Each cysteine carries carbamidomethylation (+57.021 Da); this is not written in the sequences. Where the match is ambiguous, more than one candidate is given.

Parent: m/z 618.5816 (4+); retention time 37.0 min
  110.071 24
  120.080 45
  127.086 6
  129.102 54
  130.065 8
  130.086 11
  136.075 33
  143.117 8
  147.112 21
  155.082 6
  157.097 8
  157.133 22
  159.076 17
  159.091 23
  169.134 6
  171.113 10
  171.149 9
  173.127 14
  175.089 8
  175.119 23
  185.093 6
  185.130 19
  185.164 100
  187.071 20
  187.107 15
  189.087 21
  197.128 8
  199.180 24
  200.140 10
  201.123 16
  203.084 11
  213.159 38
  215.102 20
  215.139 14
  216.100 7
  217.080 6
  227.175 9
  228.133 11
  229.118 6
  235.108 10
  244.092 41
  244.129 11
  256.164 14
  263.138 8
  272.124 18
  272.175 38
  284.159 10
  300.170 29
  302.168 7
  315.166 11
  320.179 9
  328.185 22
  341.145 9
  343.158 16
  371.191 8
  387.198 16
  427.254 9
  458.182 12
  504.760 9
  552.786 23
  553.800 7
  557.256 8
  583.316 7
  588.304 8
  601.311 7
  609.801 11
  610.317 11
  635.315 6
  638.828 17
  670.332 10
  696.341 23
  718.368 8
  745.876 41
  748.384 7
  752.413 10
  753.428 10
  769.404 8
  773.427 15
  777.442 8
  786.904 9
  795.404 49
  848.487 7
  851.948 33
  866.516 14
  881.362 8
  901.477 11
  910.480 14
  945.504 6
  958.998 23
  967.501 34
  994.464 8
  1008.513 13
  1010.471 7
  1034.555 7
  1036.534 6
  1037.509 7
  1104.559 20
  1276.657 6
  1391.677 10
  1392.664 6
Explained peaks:
- immonium H, 110.071
- y1, 175.119
- a2, 185.164
- b2, 213.159
- internal-AGV, 228.133
- internal-DAG, 244.092
- internal-GVD, 272.124
- b3, 328.185
- internal-VDAG, 343.158
- internal-GVDV, 371.191
- internal-VDVI, 427.254
- y10++, 552.786
- y11++, 588.304
- y12++, 638.828
- b7, 670.332
- y13++, 696.341
- y14++, 745.876
- b8, 769.404
- y7, 773.427
- y15-NH3++, 786.904
- y15++, 795.404
- y16++, 851.948
- y17++, 901.477
- y8, 910.480
- y18++, 958.998
- y9, 967.501
- y10, 1104.559
- y12, 1276.657
- y13, 1391.677
Best match: LVDAGVDVIVVDTAHGHSQGVLNR
Confidence in the match: 0.99
Modified residues: none
Formula: C106H175N33O35
Calculated monoisotopic mass: 2470.2928 Da
Precursor error: +1.8 ppm
Intensity explained: 42%
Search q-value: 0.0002
Precursor neutral mass: 2470.297 Da
Order taken from the database: L1-V2, A4-V6, S18-N23

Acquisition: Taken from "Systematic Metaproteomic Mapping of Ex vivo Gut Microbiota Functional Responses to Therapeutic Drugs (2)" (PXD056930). Conditions of this sample: organism: human gut metagenome; material: feces (ex vivo cultured gut microbiota). Proteins were cut into peptides with trypsin. Instrument: Orbitrap Exploris 480 (fragmentation by HCD).